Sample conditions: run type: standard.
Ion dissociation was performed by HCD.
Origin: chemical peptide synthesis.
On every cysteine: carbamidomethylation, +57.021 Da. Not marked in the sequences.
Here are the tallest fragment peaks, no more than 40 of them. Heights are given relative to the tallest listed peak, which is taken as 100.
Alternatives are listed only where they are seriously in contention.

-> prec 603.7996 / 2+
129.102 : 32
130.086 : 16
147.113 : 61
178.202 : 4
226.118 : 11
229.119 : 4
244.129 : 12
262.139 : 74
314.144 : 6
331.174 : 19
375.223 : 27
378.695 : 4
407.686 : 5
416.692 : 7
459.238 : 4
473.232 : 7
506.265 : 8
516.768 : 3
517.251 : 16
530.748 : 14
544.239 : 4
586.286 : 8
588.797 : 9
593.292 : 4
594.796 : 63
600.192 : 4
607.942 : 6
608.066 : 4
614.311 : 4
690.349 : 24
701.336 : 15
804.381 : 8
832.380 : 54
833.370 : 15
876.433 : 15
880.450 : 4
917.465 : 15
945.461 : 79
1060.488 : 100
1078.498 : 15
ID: SSRWPSMLDK (prob. 99%)
Calculated monoisotopic mass: 1205.5863 Da | Matched intensity: 88% | Backbone bonds with an ion: 8 of 9
Ion assignments:
129.102 : 32 (y1-H2O)
130.086 : 16 (y1-NH3)
147.113 : 61 (y1)
178.202 : 4 (unknown)
226.118 : 11 (unknown)
229.119 : 4 (int. LD)
244.129 : 12 (y2-H2O)
262.139 : 74 (y2)
314.144 : 6 (b3-NH3)
331.174 : 19 (b3)
375.223 : 27 (y3)
378.695 : 4 (unknown)
407.686 : 5 (b7-H2O 2+)
416.692 : 7 (b7 2+)
459.238 : 4 (unknown)
473.232 : 7 (b8 2+)
506.265 : 8 (y4)
516.768 : 3 (y8 2+)
517.251 : 16 (b4)
530.748 : 14 (b9 2+)
544.239 : 4 (unknown)
586.286 : 8 (unknown)
588.797 : 9 (unknown)
593.292 : 4 (y5)
594.796 : 63 (prec-H2O 2+)
600.192 : 4 (unknown)
607.942 : 6 (unknown)
608.066 : 4 (unknown)
614.311 : 4 (b5)
690.349 : 24 (y6)
701.336 : 15 (b6)
804.381 : 8 (a7)
832.380 : 54 (b7)
833.370 : 15 (unknown)
876.433 : 15 (y7)
880.450 : 4 (unknown)
917.465 : 15 (a8)
945.461 : 79 (b8)
1060.488 : 100 (b9)
1078.498 : 15 (unknown)